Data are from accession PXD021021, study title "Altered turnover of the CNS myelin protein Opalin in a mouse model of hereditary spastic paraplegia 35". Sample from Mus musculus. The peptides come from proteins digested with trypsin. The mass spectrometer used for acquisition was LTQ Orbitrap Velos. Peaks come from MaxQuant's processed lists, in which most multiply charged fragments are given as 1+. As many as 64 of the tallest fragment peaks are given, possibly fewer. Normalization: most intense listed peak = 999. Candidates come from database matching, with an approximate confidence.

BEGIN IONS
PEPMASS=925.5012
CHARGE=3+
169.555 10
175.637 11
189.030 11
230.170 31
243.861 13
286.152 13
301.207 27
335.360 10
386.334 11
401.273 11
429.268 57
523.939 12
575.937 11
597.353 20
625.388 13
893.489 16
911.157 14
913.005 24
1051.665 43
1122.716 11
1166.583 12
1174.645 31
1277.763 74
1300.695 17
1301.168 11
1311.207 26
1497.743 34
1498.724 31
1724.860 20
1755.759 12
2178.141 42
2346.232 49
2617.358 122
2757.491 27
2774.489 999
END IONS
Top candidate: [TMT6plex]-AQPAPK[TMT6plex]PEPSFSEYASVQVQR [0.90]
Mods: a TMT 6/10/11-plex tag on the N-terminus and a TMT 6/10/11-plex tag on K6
Error: +0.5 ppm
Residues whose order the peaks leave open: P3-A4, P5-K6, P7-E8, P9-F11, S12-E13, Y14-Q20
Matched peaks: 1166.583 (y10) | 1497.743 (y13) | 2178.141 (y17) | 2346.232 (y19) | 301.207 (b1) | 429.268 (b2) | 597.353 (b4) | 1051.665 (b6) | 1277.763 (b8) | 913.005 (b13++) | 1300.695 (b20++) | 286.152 (y2-NH3) | 401.273 (a2) | 2774.489 (parent) | 230.170 (intact tag)